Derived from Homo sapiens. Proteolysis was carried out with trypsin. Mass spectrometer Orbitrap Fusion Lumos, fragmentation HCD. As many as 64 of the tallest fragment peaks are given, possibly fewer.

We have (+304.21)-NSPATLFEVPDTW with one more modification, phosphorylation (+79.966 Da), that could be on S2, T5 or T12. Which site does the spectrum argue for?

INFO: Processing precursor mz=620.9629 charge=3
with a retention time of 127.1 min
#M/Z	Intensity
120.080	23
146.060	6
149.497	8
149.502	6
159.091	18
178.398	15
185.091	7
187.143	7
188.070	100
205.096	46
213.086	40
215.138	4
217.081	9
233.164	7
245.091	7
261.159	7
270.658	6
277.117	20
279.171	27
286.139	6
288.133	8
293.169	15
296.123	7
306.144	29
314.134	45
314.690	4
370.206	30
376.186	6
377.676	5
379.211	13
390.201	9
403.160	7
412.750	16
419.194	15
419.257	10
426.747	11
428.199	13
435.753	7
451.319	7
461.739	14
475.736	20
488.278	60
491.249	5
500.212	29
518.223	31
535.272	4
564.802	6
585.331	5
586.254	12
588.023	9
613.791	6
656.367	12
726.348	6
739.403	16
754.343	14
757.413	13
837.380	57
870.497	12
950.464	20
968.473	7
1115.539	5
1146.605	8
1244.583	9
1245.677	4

The ions b2 at 586.254 and b4 at 754.343 fit S2 and not T5. y2 at 306.144, y4 at 518.223 and b4 at 754.343 can be explained by S2 but not by T12. Result: site S2, (+304.21)-NS(+79.97)PATLFEVPDTW.

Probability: 0.99
Identified fragments: b2-H3PO4 (488.278), b5-H2O (837.380), y1 (205.096), internal PDT (314.134), internal PD (213.086), y4 (518.223), y2 (306.144), y4-H2O (500.212), immonium F (120.080), internal FE (277.117), b6-H2O (950.464), immonium W (159.091), b4 (754.343), b5-H3PO4 (757.413), b6-H3PO4 (870.497), b2 (586.254), b4-H3PO4 (656.367), b1 (419.257), internal DT (217.081), b8 (1244.583), internal LFE (390.201), b8-H3PO4 (1146.605), y2-H2O (288.133), b6 (968.473), internal PD-CO (185.091), internal LF (261.159), internal TL-CO (187.143), internal LF-CO (233.164), internal PDT-H2O (296.123), y3-H2O (403.160), a4 (726.348), internal FEV (376.186), b7 (1115.539), b3-H3PO4 (585.331), internal TLFE (491.249), b9-H3PO4 (1245.677), internal TL (215.138)